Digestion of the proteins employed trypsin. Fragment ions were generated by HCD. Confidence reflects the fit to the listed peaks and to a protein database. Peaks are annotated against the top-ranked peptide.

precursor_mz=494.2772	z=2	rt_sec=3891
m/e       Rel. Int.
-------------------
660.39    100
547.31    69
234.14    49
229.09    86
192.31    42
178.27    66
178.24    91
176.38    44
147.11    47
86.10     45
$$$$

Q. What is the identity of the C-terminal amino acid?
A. Lysine, written K.

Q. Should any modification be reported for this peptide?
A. No reportable modification.

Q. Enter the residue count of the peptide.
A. Residues: 9.

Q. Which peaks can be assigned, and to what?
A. 86.10: imm(L/I) | 147.11: y1 | 229.09: b2 | 547.31: y5 | 660.39: y6

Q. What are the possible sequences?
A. NNVLLTADK (99%)

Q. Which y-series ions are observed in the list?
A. y1, y5 and y6.

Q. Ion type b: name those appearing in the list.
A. b2.

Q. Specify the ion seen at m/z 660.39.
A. m/z 660.39: y6, the last 6 residues (LLTADK), charge 1+.

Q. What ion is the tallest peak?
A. Assignment for m/z 660.39: y6, i.e. the last 6 residues (LLTADK), charge 1+.